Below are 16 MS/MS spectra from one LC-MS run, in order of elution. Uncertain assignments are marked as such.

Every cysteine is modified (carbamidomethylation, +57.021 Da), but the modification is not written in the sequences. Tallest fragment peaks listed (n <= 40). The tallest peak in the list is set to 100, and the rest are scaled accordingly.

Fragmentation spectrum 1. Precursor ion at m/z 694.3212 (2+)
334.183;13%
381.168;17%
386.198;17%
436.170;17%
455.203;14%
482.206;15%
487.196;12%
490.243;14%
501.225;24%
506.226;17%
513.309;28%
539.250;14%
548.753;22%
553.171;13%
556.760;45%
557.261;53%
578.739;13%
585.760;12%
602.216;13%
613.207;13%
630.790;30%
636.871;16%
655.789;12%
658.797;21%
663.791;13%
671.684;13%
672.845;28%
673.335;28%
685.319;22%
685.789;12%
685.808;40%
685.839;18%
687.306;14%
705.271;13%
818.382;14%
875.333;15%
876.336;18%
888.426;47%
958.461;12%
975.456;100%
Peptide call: AGFHSNTCPQLR
Est. probability: 90%
Molecular formula: C58H90N20O18S
Error: -13.3 ppm
Share of listed intensity explained: 47%
Stretches of unproven order: G2-F3, N6-T7, P9-R12
Peaks accounted for: 513.309 is y4; 673.335 is y5; 888.426 is y7; 975.456 is y8; 556.760 is y9++; 658.797 is y11++; 875.333 is b8; 482.206 is b5-H2O; 685.319 is precursor-H2O++; 685.808 is precursor-NH3++; 557.261 is y9++ isotope

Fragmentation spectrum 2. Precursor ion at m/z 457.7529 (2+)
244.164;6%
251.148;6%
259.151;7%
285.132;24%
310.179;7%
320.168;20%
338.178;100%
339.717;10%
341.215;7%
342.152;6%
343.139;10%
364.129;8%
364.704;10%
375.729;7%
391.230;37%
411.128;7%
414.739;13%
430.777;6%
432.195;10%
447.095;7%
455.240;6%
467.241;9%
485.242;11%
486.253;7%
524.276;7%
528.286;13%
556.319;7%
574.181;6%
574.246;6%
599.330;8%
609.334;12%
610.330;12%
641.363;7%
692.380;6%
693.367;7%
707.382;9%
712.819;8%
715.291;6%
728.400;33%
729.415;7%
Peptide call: SVSLHFPK
Est. probability: 98%
Molecular formula: C43H67N11O11
Error: -11.9 ppm
Share of listed intensity explained: 49%
Stretches of unproven order: S1-V2, P7-K8
Peaks accounted for: 244.164 is y2; 391.230 is y3; 528.286 is y4; 641.363 is y5; 728.400 is y6; 364.704 is y6++; 524.276 is b5; 320.168 is SLH-H2O internal; 338.178 is SLH internal; 485.242 is SLHF internal

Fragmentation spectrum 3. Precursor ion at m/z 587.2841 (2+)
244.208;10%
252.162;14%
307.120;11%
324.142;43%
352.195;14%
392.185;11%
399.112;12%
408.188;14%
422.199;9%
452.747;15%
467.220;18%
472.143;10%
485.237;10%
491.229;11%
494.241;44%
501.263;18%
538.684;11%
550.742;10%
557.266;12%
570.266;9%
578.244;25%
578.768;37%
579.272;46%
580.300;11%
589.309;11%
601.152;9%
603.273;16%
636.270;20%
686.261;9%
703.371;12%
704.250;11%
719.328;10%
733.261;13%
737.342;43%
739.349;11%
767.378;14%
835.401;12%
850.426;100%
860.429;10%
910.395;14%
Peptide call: WHLTDLCTK
Est. probability: 99%
Molecular formula: C52H80N14O15S
Error: -9.5 ppm
Share of listed intensity explained: 51%
Stretches of unproven order: T4-L6, C7-K9
Peaks accounted for: 408.188 is y3; 737.342 is y6; 850.426 is y7; 494.241 is y8++; 324.142 is b2; 719.328 is y6-H2O; 485.237 is y8-H2O++; 578.768 is precursor-NH3++; 352.195 is HLT internal; 467.220 is HLTD internal; 579.272 is precursor-NH3++ isotope

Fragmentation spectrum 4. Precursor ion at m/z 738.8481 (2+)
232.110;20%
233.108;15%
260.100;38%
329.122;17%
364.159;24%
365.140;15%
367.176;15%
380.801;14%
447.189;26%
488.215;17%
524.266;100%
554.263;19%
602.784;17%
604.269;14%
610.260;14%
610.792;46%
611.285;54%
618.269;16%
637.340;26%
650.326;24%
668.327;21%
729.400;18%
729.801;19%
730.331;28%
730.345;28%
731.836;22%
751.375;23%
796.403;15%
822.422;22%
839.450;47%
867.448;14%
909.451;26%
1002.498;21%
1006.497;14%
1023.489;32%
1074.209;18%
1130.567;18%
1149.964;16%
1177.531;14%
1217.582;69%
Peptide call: CVSQYTTIYDVK
Est. probability: 90%
Molecular formula: C65H101N15O22S
Error: -10.1 ppm
Share of listed intensity explained: 42%
Stretches of unproven order: C1-V2, Y9-K12
Peaks accounted for: 524.266 is y4; 637.340 is y5; 839.450 is y7; 1002.498 is y8; 1130.567 is y9; 1217.582 is y10; 260.100 is b2; 822.422 is y7-NH3; 650.326 is y11-NH3++; 329.122 is b3-H2O; 232.110 is a2; 730.345 is precursor-NH3++

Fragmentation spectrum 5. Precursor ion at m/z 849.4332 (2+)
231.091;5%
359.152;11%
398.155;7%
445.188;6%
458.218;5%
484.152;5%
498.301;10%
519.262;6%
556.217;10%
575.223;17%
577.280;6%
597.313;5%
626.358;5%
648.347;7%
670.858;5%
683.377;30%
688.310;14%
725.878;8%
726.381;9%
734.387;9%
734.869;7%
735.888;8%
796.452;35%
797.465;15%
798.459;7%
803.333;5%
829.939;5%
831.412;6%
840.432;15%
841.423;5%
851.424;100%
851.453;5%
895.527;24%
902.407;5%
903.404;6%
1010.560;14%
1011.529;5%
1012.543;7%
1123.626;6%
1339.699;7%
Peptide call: TEQTDIDVLGQHLTK
Est. probability: 99%
Molecular formula: C72H120N20O27
Error: -6.7 ppm
Share of listed intensity explained: 53%
Stretches of unproven order: T1-E2, T4-D5, H12-K15
Peaks accounted for: 498.301 is y4; 626.358 is y5; 683.377 is y6; 796.452 is y7; 895.527 is y8; 1010.560 is y9; 1123.626 is y10; 1339.699 is y12; 734.387 is y13++; 231.091 is b2; 359.152 is b3; 575.223 is b5; 688.310 is b6; 803.333 is b7; 902.407 is b8; 725.878 is y13-NH3++; 840.432 is precursor-H2O++; 445.188 is TDID internal; 458.218 is QTDI internal; 726.381 is y13-NH3++ isotope; 903.404 is b8 isotope

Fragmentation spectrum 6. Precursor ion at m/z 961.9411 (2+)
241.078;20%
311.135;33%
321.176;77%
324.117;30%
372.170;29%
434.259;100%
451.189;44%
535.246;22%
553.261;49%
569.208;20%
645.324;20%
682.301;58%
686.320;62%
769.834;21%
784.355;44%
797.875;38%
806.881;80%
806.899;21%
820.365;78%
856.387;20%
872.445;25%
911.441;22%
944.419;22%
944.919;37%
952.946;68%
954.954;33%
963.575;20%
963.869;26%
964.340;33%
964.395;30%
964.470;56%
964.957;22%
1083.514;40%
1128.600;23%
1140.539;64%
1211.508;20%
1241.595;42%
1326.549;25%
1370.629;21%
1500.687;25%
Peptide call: YFLEETGPNSTSYLSSK
Est. probability: 99%
Molecular formula: C86H127N19O31
Error: -14.0 ppm
Share of listed intensity explained: 49%
Stretches of unproven order: Y1-F2, L3-E4, P8-S12, S15-K17
Peaks accounted for: 321.176 is y3; 434.259 is y4; 1083.514 is y10; 1140.539 is y11; 1241.595 is y12; 1370.629 is y13; 806.881 is y15++; 311.135 is b2; 553.261 is b4; 682.301 is b5; 1326.549 is b12; 797.875 is y15-H2O++; 535.246 is b4-H2O; 952.946 is precursor-H2O++; 372.170 is LEE internal

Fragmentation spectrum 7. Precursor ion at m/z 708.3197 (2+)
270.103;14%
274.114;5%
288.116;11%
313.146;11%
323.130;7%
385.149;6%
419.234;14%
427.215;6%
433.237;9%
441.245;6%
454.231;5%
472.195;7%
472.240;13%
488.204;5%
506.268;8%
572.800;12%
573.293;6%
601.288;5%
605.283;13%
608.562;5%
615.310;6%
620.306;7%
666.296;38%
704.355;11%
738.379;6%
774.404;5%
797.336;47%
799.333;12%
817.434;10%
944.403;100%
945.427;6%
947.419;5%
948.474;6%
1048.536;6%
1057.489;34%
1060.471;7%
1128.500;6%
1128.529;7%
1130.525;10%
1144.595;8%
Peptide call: GETALFMCSPFR
Est. probability: 99%
Molecular formula: C62H94N16O18S2
Error: -8.8 ppm
Share of listed intensity explained: 60%
Stretches of unproven order: G1-T3, P10-R12
Peaks accounted for: 419.234 is y3; 506.268 is y4; 666.296 is y5; 797.336 is y6; 944.403 is y7; 1057.489 is y8; 1128.529 is y9; 288.116 is b3; 472.240 is b5; 270.103 is b3-H2O; 454.231 is b5-H2O; 601.288 is b6-H2O; 433.237 is TALF internal

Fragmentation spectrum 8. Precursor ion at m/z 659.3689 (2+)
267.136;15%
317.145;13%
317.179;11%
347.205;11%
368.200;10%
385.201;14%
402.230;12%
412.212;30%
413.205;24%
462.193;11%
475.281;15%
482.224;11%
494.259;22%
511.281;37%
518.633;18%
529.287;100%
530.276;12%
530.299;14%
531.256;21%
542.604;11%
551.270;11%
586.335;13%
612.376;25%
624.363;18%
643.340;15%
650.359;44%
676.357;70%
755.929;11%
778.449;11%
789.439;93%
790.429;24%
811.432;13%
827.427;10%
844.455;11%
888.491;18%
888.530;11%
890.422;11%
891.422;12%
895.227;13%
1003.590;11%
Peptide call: QSTLVLFPGDLK
Est. probability: 90%
Molecular formula: C61H100N14O18
Error: -8.2 ppm
Share of listed intensity explained: 41%
Stretches of unproven order: Q1-T3, V5-L6, P8-K12
Peaks accounted for: 676.357 is y6; 888.530 is y8; 317.145 is b3; 789.439 is b7; 586.335 is y11-H2O++; 412.212 is b4-H2O; 413.205 is b4-NH3; 511.281 is b5-H2O; 624.363 is b6-H2O; 650.359 is precursor-H2O++

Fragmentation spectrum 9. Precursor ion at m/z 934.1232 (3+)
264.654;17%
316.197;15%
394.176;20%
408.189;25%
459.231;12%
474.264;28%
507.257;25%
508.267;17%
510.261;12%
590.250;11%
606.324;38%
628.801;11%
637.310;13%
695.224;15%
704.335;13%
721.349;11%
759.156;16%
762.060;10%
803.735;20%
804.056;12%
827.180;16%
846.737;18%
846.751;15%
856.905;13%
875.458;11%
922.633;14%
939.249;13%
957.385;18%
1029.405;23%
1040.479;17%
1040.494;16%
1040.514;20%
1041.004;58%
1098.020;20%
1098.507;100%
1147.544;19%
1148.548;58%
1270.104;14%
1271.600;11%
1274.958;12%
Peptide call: YVMIVDPAISSSGPAGSYRPYDEGLR
Est. probability: 60%
Peaks accounted for: 474.264 is y4; 1040.514 is y20++; 1098.020 is y21++; 1147.544 is y22++; 846.737 is y24+++; 394.176 is b3; 507.257 is b4; 606.324 is b5; 721.349 is b6

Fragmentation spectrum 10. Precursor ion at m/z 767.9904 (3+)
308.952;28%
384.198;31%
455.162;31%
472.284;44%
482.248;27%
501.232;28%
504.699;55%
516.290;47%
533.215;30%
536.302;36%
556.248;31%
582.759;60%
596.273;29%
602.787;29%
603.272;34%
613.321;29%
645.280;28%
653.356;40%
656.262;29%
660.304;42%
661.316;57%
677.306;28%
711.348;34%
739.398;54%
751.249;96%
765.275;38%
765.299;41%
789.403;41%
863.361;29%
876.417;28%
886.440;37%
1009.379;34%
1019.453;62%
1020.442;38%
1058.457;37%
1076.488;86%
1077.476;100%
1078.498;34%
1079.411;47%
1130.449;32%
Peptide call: M[Oxidation]CINTEWGAFGDDGSLEDIR
Est. probability: 90%
Molecular formula: C96H144N26O36S2
Error: -8.0 ppm
Share of listed intensity explained: 25%
Stretches of unproven order: M1-E6, W7-A9, G14-R20
Peaks accounted for: 789.403 is y7; 1019.453 is y9; 1076.488 is y10; 765.299 is b6; 1079.411 is b9; 886.440 is y8-H2O; 501.232 is y9-H2O++; 1058.457 is y10-H2O; 603.272 is y11-H2O++

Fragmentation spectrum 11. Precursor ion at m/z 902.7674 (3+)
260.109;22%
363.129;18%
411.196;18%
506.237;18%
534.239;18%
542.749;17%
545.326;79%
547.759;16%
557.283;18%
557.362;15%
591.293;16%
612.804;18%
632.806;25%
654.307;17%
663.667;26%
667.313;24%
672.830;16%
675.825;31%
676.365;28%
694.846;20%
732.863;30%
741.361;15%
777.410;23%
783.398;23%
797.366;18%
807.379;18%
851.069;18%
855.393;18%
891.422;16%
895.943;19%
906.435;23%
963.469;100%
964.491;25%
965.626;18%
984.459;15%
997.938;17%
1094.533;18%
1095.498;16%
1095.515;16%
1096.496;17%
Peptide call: GLQVVEHACSVTSLMMGETMPSITK
Est. probability: 90%
Molecular formula: C113H192N30O38S4
Error: -3.4 ppm
Share of listed intensity explained: 40%
Stretches of unproven order: G1-L14, G17-E18, P21-K25
Peaks accounted for: 545.326 is y5; 676.365 is y6; 777.410 is y7; 963.469 is y9; 547.759 is y10++; 741.361 is b14++; 1096.496 is y20-H2O++; 632.806 is b12-NH3++; 675.825 is b13-H2O++; 732.863 is b14-NH3++

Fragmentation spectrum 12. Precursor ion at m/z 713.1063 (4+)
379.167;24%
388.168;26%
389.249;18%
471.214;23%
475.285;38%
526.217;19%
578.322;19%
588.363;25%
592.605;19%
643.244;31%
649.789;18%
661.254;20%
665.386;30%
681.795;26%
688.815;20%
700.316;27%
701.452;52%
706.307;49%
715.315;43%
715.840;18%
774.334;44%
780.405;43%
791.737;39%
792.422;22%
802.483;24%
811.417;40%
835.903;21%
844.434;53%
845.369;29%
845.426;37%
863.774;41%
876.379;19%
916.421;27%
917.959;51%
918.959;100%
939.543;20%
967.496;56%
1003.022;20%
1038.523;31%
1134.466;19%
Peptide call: TCGTGPSLAAVFEDDKNFHTIISQIK
Est. probability: 90%
Molecular formula: C125H197N33O41S
Error: -3.7 ppm
Share of listed intensity explained: 45%
Stretches of unproven order: T1-G5, P6-S7, E13-F18, S23-K26
Peaks accounted for: 475.285 is y4; 588.363 is y5; 701.452 is y6; 802.483 is y7; 939.543 is y8; 844.434 is y14++; 917.959 is y15++; 967.496 is y16++; 1003.022 is y17++; 1038.523 is y18++; 791.737 is y21+++; 661.254 is b7; 774.334 is b8; 845.369 is b9; 916.421 is b10; 835.903 is y14-NH3++; 643.244 is b7-H2O

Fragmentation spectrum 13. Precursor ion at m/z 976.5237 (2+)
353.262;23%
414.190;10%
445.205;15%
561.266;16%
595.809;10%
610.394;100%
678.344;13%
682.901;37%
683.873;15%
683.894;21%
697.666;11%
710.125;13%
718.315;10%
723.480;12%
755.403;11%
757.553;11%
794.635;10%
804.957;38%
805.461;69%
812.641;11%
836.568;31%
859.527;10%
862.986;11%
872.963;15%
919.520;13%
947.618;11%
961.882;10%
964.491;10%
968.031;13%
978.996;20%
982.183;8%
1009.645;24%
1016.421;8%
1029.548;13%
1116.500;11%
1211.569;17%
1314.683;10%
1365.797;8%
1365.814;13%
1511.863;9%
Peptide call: DIDPFPQMATLLPLRPK
Est. probability: 90%
Molecular formula: C90H146N22O24S
Error: -14.0 ppm
Share of listed intensity explained: 47%
Stretches of unproven order: D1-D3, P6-T10, P13-K17
Peaks accounted for: 610.394 is y5; 723.480 is y6; 836.568 is y7; 682.901 is y12++; 1511.863 is y13; 804.957 is y14++; 1116.500 is b10; 1211.569 is b11-H2O; 968.031 is precursor-NH3++; 805.461 is y14++ isotope

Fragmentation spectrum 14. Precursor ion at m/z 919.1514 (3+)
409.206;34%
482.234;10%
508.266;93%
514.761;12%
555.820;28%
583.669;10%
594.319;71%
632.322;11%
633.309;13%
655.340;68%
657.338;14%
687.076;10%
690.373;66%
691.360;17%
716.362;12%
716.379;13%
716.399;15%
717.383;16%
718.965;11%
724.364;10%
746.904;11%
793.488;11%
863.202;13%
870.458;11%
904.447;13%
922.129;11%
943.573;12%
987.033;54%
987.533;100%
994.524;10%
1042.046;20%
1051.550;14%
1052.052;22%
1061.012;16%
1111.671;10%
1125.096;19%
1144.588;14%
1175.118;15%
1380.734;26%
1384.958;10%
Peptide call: [Gln->pyro-Glu]-QSPIVFQPPSQALPGDPALLPGQSVTK
Est. probability: 60%
Peaks accounted for: 716.399 is y7; 555.820 is y11++; 690.373 is y14++; 746.904 is y15++; 987.033 is y20++; 409.206 is b4; 508.266 is b5; 655.340 is b6; 1042.046 is y21-H2O++; 594.319 is PPSQAL internal; 987.533 is y20++ isotope

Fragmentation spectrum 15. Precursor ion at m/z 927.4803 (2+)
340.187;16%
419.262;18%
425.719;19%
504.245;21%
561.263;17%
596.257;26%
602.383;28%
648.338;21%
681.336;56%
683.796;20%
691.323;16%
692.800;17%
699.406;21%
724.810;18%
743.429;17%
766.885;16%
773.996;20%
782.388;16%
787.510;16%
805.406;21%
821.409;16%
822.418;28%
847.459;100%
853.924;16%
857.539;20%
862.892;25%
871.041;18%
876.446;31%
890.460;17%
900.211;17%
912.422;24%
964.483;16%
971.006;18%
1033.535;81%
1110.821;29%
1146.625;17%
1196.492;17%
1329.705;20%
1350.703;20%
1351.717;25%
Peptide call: LMSATGFLWSLQQFPK
Est. probability: 90%
Molecular formula: C88H132N20O22S
Error: -4.6 ppm
Share of listed intensity explained: 33%
Stretches of unproven order: L1-M2, S3-T5, S10-K16
Peaks accounted for: 847.459 is y7; 1033.535 is y8; 1146.625 is y9; 1350.703 is y11; 805.406 is y14++; 504.245 is b5; 561.263 is b6; 821.409 is b8; 1351.717 is y11 isotope

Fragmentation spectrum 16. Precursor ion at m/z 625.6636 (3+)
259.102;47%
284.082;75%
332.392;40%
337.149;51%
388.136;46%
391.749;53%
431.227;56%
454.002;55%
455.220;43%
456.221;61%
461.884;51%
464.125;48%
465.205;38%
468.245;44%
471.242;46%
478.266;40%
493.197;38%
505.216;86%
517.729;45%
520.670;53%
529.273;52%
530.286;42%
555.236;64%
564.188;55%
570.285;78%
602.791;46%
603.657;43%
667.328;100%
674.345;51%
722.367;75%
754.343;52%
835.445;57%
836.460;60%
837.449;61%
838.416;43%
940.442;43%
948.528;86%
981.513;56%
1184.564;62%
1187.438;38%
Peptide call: LAESGNLNQLIEDFLAK
Est. probability: 60%
Peaks accounted for: 722.367 is y6; 835.445 is y7; 948.528 is y8; 530.286 is y9-NH3++; 555.236 is b6-NH3

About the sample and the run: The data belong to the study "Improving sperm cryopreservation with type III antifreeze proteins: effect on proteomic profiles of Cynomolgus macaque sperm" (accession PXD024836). enzyme=trypsin. Acquisition was done on timsTOF Pro.